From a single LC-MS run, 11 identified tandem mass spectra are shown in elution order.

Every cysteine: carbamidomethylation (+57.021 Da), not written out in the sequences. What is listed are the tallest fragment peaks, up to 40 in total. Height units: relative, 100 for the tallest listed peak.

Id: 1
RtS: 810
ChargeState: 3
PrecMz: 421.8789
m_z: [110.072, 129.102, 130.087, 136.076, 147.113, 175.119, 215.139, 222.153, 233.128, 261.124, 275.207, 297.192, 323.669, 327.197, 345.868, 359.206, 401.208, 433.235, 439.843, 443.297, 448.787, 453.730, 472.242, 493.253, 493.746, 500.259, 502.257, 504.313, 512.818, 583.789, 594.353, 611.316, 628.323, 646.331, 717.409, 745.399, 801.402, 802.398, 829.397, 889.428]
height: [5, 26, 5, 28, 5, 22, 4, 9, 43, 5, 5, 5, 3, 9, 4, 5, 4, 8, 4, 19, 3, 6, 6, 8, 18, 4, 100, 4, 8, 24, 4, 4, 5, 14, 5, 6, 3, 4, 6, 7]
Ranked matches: {"PYPSYRSTHR": "99%"}
Modifications: none
Ion assignments:
immonium H: 110.072
immonium Y: 136.076
y1: 175.119
a2: 233.128
b2: 261.124
y6-H2O^2+: 401.208
y7^2+: 453.730
y8-H2O^2+: 493.253
y8-NH3^2+: 493.746
y4: 500.259
y8^2+: 502.257
y9^2+: 583.789
y6-NH3: 802.398
y7-NH3: 889.428

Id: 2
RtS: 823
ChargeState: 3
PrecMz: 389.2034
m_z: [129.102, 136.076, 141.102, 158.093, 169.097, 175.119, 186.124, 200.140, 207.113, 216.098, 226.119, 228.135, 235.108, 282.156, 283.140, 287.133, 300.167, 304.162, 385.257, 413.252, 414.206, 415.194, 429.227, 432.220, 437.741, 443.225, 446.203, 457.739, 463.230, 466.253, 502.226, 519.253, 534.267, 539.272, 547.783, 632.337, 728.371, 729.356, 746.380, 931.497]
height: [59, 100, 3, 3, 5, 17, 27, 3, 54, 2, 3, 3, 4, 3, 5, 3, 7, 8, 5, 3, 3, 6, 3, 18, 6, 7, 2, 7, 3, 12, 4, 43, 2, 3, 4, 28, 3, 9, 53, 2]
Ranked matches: {"AYGKNLSQER": "99%"}
Modifications: none
Ion assignments:
immonium Y: 136.076
y1-NH3: 158.093
y1: 175.119
int. GK: 186.124
int. NL-CO: 200.140
a2: 207.113
int. SQ: 216.098
int. NL: 228.135
b2: 235.108
y2-NH3: 287.133
int. GKN: 300.167
y2: 304.162
int. GKNL: 413.252
y3-H2O: 414.206
y3-NH3: 415.194
y7-NH3^2+: 429.227
y3: 432.220
y7^2+: 437.741
int. NLSQ: 443.225
y8-NH3^2+: 457.739
int. YGKN: 463.230
y8^2+: 466.253
y4-NH3: 502.226
y4: 519.253
b5: 534.267
y9-NH3^2+: 539.272
y9^2+: 547.783
y5: 632.337
y6-H2O: 728.371
y6-NH3: 729.356
y6: 746.380
y8: 931.497

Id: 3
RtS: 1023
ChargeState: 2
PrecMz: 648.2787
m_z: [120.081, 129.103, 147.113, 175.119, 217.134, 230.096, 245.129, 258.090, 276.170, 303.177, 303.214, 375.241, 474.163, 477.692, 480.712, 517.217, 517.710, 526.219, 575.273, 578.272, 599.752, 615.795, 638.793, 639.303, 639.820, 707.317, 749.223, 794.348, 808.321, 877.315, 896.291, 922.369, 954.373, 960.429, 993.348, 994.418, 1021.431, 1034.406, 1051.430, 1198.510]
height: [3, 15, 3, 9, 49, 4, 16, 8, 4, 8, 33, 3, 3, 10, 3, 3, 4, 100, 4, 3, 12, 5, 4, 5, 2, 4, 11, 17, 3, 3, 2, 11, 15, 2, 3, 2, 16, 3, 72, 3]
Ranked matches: {"PFPCSECDKR": "99%"}
Modifications: only the fixed ones
Ion assignments:
immonium F: 120.081
y1: 175.119
a2: 217.134
int. PC-CO: 230.096
b2: 245.129
int. PC: 258.090
y2: 303.214
int. PCSE: 474.163
y7^2+: 477.692
y8-H2O^2+: 517.217
y8-NH3^2+: 517.710
y8^2+: 526.219
y4: 578.272
y9^2+: 599.752
y5: 707.317
int. PCSECD: 749.223
y6: 794.348
y7: 954.373
b8: 993.348
y8-NH3: 1034.406
y8: 1051.430
y9: 1198.510

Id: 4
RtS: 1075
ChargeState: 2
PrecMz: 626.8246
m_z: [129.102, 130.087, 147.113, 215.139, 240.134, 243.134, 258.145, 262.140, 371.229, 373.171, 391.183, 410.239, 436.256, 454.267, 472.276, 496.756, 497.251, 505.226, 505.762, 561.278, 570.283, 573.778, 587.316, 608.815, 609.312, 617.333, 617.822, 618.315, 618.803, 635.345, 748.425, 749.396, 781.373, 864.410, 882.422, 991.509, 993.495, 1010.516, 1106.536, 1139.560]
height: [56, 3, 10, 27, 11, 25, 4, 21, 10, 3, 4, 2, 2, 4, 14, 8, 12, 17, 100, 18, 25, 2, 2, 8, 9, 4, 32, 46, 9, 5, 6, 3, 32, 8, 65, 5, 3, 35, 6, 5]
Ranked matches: {"LEKTYINEDK": "99%"}
Modifications: none
Ion assignments:
y1-H2O: 129.102
y1-NH3: 130.087
y1: 147.113
a2: 215.139
int. EK-H2O: 240.134
b2: 243.134
int. EK: 258.145
y2: 262.140
b3: 371.229
y3-H2O: 373.171
y3: 391.183
b4-H2O: 454.267
b4: 472.276
y8-H2O^2+: 496.756
y8-NH3^2+: 497.251
y4: 505.226
y8^2+: 505.762
y9-H2O^2+: 561.278
y9^2+: 570.283
b5-H2O: 617.333
p-H2O^2+: 617.822
y5: 618.315
b5: 635.345
b6: 748.425
y6: 781.373
y7-H2O: 864.410
y7: 882.422
b8: 991.509
y8-NH3: 993.495
y8: 1010.516
b9: 1106.536
y9: 1139.560

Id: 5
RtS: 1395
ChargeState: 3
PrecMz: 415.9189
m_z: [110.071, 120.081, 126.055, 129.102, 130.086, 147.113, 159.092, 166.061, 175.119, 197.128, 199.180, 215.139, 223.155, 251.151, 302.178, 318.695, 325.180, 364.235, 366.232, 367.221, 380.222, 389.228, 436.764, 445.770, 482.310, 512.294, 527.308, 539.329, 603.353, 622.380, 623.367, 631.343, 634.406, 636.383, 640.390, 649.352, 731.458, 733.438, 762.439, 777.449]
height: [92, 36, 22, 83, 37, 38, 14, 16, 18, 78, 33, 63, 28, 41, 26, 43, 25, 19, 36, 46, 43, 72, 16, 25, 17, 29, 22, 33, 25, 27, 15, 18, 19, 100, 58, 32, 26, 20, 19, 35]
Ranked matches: {"ELLLHIRSHK": "99%"}
Modifications: none
Ion assignments:
immonium H: 110.071
y1-H2O: 129.102
y1-NH3: 130.086
y1: 147.113
a2: 215.139
int. LLH: 364.235
y6-H2O^2+: 380.222
y6^2+: 389.228
y7-H2O^2+: 436.764
y7^2+: 445.770
y4: 527.308
y5-H2O: 622.380
y5-NH3: 623.367
y5: 640.390
y6: 777.449

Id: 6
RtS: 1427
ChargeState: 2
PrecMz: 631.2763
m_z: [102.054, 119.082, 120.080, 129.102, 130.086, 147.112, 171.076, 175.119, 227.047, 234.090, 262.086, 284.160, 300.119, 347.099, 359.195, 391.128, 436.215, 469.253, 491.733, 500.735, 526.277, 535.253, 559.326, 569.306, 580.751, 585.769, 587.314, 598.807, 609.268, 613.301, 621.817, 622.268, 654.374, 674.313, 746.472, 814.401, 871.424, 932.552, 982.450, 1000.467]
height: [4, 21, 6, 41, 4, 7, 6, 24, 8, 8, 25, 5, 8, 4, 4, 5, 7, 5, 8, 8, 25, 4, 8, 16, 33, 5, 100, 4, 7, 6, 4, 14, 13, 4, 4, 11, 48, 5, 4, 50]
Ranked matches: {"TCEGCKGFFR": "99%"}
Modifications: only the fixed ones
Ion assignments:
immonium E: 102.054
immonium F: 120.080
y1: 175.119
a2: 234.090
b2: 262.086
int. CEG: 347.099
b3: 391.128
y7^2+: 436.215
y3: 469.253
y8-H2O^2+: 491.733
y8^2+: 500.735
y4: 526.277
y9^2+: 580.751
p-H2O^2+: 622.268
y5: 654.374
y6: 814.401
y7: 871.424
y8-H2O: 982.450
y8: 1000.467

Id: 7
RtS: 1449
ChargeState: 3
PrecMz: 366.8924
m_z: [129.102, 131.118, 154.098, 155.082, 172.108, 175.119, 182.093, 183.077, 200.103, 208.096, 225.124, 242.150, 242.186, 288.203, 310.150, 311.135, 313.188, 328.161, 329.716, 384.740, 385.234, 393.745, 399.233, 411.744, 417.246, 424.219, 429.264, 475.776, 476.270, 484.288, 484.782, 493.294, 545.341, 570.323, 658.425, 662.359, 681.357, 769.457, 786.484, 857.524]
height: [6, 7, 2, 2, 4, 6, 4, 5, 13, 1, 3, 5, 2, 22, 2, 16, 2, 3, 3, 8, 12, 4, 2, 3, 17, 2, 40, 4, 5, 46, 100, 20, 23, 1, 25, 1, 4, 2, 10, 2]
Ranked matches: {"IQAQLKELR": "99%"}
Modifications: none
Ion assignments:
int. QA-CO: 172.108
y1: 175.119
int. QA: 200.103
b2-NH3: 225.124
b2: 242.150
int. LK: 242.186
y2: 288.203
b3: 313.188
int. QAQ: 328.161
y5^2+: 329.716
y6-H2O^2+: 384.740
y6-NH3^2+: 385.234
y6^2+: 393.745
y3-H2O: 399.233
y3: 417.246
b4-NH3: 424.219
y7^2+: 429.264
y8-H2O^2+: 484.288
y8-NH3^2+: 484.782
y8^2+: 493.294
y4: 545.341
y5: 658.425
y6-NH3: 769.457
y6: 786.484
y7: 857.524

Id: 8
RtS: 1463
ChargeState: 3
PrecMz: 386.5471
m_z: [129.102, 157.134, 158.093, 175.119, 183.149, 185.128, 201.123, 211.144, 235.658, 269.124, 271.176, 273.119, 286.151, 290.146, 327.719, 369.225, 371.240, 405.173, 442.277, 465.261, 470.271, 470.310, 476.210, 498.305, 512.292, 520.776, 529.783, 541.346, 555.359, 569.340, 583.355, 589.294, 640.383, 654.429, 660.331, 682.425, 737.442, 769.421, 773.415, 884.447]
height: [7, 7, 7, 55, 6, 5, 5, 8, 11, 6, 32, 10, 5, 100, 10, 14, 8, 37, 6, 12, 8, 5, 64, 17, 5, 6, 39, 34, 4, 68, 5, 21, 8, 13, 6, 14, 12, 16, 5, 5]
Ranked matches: {"VERLALADDR": "99%"}
Modifications: none
Ion assignments:
int. LA-CO: 157.134
y1-NH3: 158.093
y1: 175.119
int. LA: 185.128
a2: 201.123
y2-NH3: 273.119
int. ER: 286.151
y2: 290.146
y3: 405.173
y8^2+: 465.261
int. ERLA: 470.271
a4: 470.310
y4: 476.210
b4: 498.305
y9-H2O^2+: 520.776
y9^2+: 529.783
a5: 541.346
b5: 569.340
y5: 589.294
a6: 654.429
y6: 660.331
b6: 682.425
y7: 773.415

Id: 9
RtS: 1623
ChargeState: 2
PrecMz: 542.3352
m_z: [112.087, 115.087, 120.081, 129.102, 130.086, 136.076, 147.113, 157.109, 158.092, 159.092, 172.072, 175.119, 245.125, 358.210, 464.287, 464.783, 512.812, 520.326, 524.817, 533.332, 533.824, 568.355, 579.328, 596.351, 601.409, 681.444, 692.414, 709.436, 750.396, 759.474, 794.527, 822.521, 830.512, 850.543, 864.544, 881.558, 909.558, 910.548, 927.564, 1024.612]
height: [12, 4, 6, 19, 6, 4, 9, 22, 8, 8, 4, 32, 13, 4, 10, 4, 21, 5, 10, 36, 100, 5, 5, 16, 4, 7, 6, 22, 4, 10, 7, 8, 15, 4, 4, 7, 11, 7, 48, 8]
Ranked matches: {"RPAGTILLSR": "99%"}
Modifications: none
Ion assignments:
immonium R-NH3: 112.087
y1-H2O: 157.109
y1-NH3: 158.092
y1: 175.119
y2-NH3: 245.125
y3-NH3: 358.210
y9^2+: 464.287
p-H2O^2+: 533.332
p-NH3^2+: 533.824
a6: 568.355
b6-NH3: 579.328
b6: 596.351
y5: 601.409
a7: 681.444
b7-NH3: 692.414
b7: 709.436
y7: 759.474
a8: 794.527
b8: 822.521
y8: 830.512
a9: 881.558
b9: 909.558
y9: 927.564

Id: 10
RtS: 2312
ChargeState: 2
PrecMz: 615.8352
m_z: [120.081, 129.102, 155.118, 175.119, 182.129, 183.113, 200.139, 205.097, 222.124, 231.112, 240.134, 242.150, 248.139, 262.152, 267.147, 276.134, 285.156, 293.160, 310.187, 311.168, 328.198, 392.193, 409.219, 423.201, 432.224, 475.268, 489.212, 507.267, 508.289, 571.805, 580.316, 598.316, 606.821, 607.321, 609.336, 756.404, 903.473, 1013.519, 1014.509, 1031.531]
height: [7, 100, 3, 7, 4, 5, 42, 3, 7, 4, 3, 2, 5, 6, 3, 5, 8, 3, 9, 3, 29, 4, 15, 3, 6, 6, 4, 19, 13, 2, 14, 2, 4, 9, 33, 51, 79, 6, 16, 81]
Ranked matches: {"AKQFFTVFSR": "99%"}
Modifications: none
Ion assignments:
immonium F: 120.081
y1: 175.119
b2-H2O: 182.129
b2-NH3: 183.113
b2: 200.139
int. QF-CO: 248.139
y2: 262.152
int. QF: 276.134
b3-H2O: 310.187
b3-NH3: 311.168
b3: 328.198
y3-NH3: 392.193
y3: 409.219
int. QFF: 423.201
b4: 475.268
y8-H2O^2+: 507.267
y4: 508.289
y9-NH3^2+: 571.805
y9^2+: 580.316
p-NH3^2+: 607.321
y5: 609.336
y6: 756.404
y7: 903.473
y8-H2O: 1013.519
y8-NH3: 1014.509
y8: 1031.531

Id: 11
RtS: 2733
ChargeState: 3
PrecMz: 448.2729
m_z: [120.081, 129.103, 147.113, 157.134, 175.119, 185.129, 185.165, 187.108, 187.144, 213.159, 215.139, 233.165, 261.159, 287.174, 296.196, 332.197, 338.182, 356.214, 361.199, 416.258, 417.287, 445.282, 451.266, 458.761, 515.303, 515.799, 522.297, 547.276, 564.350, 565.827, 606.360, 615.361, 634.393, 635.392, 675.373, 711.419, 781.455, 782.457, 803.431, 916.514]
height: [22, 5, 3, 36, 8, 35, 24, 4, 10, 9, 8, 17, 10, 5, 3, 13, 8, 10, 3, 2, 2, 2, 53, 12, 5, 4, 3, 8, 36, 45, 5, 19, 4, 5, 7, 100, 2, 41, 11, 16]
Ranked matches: {"IVTIIQKWWR": "99%"}
Modifications: none
Ion assignments:
y1: 175.119
a2: 185.165
b2: 213.159
b3-H2O: 296.196
y2: 361.199
y6^2+: 458.761
y7^2+: 515.303
y3: 547.276
y8^2+: 565.827
y9-H2O^2+: 606.360
y9^2+: 615.361
y4: 675.373
y5: 803.431
y6: 916.514

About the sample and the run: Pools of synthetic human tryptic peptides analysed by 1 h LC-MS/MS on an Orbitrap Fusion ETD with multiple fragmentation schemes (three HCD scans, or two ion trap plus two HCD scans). Sample conditions: run type: standard. For these spectra the fragmentation method was HCD. The sample consists of synthetic peptides.